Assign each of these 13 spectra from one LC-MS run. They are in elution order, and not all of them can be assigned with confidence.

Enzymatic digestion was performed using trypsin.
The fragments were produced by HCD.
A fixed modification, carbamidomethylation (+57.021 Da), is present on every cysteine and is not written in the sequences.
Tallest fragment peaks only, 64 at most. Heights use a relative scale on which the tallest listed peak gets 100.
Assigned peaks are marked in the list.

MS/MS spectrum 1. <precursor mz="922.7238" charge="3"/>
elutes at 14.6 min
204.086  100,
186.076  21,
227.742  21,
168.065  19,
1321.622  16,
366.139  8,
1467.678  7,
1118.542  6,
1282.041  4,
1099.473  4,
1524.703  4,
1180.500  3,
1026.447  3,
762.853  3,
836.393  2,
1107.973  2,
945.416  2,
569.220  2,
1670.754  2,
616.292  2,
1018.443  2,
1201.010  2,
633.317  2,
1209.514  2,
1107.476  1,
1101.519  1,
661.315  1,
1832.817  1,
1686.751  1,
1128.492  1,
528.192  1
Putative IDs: no peptide assigned

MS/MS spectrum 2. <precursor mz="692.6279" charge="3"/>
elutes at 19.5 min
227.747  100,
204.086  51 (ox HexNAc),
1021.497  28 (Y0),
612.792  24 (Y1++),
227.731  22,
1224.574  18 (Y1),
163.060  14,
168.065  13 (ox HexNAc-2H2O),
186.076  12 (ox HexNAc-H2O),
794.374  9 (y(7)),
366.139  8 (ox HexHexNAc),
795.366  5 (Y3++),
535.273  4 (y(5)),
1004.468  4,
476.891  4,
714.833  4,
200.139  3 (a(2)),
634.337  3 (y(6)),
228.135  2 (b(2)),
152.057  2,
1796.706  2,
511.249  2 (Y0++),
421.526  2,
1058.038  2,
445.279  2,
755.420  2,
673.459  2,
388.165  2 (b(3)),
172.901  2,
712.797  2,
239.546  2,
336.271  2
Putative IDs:
- N[+1054.3700]ICVATSEK [good]

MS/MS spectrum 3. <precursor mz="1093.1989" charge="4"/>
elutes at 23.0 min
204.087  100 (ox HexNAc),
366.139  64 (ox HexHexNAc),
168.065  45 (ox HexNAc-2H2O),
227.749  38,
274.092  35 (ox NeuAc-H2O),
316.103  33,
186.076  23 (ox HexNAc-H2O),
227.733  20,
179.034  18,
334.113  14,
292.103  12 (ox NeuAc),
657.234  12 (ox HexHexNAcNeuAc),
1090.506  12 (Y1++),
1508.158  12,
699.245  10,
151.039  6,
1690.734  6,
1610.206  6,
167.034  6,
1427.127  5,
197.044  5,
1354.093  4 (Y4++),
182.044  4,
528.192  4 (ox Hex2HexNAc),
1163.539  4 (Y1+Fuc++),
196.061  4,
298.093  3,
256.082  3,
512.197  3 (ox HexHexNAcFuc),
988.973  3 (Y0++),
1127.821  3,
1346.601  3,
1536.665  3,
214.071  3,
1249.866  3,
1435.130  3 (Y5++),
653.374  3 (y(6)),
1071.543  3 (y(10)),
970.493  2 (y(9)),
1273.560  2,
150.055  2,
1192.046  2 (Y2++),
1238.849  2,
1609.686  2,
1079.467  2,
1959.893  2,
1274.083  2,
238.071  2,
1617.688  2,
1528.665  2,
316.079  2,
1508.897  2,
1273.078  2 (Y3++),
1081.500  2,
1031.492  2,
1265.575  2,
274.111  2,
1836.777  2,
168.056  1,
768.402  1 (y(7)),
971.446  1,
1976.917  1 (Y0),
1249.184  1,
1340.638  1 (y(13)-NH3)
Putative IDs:
- AQEAGYTN[+2391.8569]ATTTDQHGLAK isolated at M+1 [good]

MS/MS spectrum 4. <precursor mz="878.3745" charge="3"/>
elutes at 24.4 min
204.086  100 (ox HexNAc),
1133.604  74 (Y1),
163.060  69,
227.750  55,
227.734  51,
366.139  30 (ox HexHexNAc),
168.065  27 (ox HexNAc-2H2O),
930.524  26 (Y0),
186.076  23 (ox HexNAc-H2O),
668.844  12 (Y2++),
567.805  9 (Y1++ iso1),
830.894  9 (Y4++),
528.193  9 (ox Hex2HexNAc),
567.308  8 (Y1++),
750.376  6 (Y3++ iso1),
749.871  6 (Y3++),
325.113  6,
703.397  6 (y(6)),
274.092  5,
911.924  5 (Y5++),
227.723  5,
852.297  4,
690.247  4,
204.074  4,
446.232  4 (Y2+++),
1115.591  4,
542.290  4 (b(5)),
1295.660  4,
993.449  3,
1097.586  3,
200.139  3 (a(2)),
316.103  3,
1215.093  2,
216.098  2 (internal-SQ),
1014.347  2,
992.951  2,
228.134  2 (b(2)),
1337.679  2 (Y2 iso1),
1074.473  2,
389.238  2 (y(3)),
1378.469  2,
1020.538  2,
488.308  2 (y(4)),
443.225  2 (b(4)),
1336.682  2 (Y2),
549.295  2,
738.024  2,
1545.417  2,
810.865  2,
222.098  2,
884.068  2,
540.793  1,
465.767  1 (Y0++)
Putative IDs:
- N[+1702.5813]ISQVLEK [good]

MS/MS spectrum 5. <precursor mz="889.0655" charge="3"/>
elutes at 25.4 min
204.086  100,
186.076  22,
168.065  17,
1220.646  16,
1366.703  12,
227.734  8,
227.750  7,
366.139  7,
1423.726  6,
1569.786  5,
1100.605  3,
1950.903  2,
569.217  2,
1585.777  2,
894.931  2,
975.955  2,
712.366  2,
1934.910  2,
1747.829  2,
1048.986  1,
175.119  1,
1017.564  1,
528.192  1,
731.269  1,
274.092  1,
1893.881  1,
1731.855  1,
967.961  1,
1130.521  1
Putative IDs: none found

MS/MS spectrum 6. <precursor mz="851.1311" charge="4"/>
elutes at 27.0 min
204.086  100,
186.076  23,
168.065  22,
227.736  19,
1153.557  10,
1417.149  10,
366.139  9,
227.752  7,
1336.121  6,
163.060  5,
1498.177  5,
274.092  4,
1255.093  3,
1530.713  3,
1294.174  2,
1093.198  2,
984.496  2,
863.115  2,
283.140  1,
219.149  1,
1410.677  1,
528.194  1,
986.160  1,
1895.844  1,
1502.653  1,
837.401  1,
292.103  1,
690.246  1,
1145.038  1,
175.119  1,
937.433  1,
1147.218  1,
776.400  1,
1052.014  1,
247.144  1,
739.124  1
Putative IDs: none found

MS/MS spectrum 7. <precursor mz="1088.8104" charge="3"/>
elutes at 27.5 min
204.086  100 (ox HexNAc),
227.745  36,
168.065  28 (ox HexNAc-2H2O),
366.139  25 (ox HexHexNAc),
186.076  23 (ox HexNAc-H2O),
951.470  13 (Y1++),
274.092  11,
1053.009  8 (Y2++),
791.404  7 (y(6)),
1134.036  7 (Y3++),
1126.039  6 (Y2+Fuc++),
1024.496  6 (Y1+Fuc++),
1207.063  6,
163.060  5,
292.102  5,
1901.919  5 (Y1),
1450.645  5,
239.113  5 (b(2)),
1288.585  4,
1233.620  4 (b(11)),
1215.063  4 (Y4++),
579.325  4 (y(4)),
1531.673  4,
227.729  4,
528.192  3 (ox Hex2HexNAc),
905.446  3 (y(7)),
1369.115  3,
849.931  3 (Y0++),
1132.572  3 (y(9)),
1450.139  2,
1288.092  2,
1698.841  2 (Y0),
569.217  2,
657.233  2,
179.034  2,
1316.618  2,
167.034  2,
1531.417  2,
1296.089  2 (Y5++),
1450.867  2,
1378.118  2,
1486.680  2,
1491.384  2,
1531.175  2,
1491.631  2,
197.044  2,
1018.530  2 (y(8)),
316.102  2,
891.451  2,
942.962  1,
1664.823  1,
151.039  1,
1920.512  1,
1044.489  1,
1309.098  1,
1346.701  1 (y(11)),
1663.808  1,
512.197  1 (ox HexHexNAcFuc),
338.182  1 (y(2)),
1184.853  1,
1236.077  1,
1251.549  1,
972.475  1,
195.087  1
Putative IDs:
- THNLTNLNPDLQYR plus an N-glycan near 1566 Da; its composition is open [good]

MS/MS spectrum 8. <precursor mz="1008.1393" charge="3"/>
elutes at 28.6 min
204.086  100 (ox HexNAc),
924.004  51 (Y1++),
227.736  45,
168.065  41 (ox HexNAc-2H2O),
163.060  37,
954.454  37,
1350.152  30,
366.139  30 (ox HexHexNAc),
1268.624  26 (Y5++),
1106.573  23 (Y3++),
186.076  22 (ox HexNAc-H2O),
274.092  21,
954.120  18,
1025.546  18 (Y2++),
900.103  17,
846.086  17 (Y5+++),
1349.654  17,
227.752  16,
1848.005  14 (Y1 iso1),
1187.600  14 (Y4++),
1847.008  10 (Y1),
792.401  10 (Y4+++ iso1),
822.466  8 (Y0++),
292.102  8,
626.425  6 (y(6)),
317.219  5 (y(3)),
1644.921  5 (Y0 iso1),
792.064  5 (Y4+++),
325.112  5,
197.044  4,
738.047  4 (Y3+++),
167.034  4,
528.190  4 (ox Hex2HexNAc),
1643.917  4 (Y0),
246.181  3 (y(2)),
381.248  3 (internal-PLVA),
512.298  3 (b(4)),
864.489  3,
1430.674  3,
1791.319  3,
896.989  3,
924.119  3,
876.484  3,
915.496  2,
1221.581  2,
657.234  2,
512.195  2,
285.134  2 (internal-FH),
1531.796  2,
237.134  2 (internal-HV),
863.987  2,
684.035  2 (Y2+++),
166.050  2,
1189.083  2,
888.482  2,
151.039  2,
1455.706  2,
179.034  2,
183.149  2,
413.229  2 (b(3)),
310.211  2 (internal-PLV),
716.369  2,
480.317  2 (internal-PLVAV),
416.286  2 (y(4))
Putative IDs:
- KFHVNYTQPLVAVK, glycosylated (about 1378 Da of glycan, composition uncertain) [good]

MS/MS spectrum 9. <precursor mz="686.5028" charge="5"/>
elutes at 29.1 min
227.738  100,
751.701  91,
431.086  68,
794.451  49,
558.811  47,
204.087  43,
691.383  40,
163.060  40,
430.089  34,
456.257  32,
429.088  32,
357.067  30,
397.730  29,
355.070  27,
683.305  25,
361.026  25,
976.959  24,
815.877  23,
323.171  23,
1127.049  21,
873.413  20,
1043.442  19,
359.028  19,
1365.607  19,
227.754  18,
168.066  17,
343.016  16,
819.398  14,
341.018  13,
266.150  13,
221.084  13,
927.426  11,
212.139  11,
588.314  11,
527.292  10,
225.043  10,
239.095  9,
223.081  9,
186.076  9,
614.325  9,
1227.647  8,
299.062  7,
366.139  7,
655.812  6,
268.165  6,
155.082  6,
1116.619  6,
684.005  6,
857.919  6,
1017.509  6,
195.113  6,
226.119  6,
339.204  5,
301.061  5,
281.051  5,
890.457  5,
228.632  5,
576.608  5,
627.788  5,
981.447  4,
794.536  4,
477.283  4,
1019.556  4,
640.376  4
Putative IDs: no peptide assigned

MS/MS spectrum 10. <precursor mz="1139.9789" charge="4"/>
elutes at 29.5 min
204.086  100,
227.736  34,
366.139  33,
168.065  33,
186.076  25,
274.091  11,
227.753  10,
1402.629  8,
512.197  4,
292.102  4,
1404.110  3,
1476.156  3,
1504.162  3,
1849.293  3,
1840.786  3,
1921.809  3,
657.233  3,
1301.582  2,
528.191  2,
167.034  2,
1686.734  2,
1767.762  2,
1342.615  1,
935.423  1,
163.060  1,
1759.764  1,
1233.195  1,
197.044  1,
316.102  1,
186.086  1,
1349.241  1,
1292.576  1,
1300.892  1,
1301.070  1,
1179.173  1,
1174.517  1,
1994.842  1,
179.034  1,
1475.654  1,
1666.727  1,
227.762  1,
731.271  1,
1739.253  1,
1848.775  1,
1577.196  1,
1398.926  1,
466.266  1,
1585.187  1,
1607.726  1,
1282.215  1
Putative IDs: unidentified

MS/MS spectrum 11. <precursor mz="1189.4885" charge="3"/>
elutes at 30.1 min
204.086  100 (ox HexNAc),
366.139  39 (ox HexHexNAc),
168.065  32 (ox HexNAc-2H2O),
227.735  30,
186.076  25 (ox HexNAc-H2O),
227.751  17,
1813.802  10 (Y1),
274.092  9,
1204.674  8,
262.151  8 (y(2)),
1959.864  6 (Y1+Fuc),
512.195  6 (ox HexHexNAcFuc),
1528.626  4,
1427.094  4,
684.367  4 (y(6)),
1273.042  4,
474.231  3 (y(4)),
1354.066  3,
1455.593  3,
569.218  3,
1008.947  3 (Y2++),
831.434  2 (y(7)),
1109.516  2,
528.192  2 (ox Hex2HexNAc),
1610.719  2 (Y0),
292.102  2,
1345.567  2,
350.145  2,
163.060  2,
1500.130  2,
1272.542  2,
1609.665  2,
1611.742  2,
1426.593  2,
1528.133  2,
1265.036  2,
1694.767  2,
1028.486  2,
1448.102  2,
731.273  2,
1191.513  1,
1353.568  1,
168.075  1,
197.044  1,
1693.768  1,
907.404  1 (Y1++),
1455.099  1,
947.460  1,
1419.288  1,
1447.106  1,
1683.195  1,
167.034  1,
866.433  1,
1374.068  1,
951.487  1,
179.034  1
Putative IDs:
- FENQTCFPLPDSR with an N-glycan of about 1956 Da, composition not settled [good]

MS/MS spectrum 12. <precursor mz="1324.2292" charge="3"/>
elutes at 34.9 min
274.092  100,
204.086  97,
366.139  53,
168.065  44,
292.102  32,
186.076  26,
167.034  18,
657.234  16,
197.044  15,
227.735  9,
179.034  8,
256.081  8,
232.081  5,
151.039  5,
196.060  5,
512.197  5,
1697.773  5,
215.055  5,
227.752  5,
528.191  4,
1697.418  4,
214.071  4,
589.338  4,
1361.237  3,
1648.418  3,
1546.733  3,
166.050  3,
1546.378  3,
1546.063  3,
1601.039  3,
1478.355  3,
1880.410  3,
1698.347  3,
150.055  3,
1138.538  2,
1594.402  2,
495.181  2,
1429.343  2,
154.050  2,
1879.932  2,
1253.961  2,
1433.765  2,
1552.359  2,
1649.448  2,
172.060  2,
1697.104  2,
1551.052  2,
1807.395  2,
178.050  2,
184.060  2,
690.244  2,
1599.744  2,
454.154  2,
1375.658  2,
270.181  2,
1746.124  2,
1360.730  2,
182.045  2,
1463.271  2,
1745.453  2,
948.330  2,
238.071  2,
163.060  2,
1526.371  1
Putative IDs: no confident match

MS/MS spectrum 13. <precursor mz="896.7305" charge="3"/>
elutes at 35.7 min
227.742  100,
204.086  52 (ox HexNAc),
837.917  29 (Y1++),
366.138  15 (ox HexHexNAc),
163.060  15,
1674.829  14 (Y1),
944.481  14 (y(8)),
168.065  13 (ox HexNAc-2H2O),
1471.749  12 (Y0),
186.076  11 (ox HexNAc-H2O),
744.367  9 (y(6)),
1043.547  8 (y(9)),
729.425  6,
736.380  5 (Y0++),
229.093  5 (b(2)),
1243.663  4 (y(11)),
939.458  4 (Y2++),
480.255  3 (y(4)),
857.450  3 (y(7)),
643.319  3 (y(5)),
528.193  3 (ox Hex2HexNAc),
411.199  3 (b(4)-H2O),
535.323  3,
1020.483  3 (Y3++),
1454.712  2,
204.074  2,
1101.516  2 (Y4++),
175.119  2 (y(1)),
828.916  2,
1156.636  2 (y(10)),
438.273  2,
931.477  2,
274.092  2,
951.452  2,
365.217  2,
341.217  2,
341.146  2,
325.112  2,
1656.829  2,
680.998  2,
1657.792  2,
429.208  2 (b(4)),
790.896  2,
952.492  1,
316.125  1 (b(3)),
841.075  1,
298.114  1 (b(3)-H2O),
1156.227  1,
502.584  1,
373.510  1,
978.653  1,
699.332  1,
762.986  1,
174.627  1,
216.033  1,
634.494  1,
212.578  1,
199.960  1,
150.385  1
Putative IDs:
- N[+1216.4229]NSLVSLTYASFR [good]